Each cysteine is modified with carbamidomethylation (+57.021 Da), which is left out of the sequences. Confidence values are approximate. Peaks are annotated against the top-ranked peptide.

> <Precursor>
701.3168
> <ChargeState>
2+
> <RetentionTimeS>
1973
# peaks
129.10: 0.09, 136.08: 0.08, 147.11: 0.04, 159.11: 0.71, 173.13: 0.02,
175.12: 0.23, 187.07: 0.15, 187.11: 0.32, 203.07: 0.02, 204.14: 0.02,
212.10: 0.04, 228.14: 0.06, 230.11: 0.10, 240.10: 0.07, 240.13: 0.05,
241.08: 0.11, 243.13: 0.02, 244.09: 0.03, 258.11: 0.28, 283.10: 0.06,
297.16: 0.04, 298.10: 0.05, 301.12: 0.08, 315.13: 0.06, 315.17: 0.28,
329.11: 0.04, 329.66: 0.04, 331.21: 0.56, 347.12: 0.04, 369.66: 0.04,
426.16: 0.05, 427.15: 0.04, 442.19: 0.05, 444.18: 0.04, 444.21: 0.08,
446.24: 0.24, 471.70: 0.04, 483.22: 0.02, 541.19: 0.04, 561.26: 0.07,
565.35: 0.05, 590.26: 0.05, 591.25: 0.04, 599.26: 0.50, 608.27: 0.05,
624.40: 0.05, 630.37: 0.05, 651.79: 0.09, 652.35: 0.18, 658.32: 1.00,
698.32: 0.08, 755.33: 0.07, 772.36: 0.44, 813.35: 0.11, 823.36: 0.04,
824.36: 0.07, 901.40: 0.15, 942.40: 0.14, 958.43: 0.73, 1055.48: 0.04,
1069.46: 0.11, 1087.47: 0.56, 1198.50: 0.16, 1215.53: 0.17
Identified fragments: 159.11 a2, 175.12 y1, 187.07 int(EG), 187.11 b2, 212.10 int(NP), 228.14 int(VQ), 230.11 int(QE-CO), 240.10 int(QE-H2O), 244.09 int(EN), 258.11 int(QE), 283.10 int(GEN-H2O), 297.16 b3-H2O, 301.12 int(GEN), 315.13 int(QEG), 315.17 b3, 329.66 y6^2+, 331.21 y3, 444.18 int(QEGE), 444.21 b4, 446.24 y4, 483.22 b5-H2O, 561.26 y5, 599.26 y11-H2O^2+, 608.27 y11^2+, 658.32 y6, 755.33 y7-NH3, 772.36 y7, 823.36 b8-H2O, 901.40 y8, 958.43 y9, 1069.46 y10-H2O, 1087.47 y10, 1198.50 y11-NH3, 1215.53 y11
Candidate: SVQEGENPDDGVR - 0.99
Mods: none; Precursor error: +1.6 ppm; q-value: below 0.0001; Observed mass: 1400.619 Da

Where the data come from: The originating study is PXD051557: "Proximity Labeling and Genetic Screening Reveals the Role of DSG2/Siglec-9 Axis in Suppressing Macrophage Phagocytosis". The sample is from Homo sapiens. The study seeks cell-surface ligands of the immunosuppressive receptor Siglec-9 on A375 melanoma cells by APEX2 proximity labeling with a dimeric Siglec-9–APEX2–Fc bait, compared with a sialic acid-binding-deficient mutant bait, followed by streptavidin enrichment and label-free proteomics. Hits were cross-checked with CRISPR knockout screening, identifying DSG2 as a key ligand. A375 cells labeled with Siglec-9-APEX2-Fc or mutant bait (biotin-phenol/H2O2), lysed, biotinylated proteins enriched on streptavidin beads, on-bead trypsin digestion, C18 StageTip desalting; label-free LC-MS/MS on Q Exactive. The sample: strain: A375 melanoma cell line; material: cells; extract: streptavidin enrichment of biotinylated proteins. Digest: trypsin. Fragmentation was carried out by HCD, with Q Exactive as the instrument.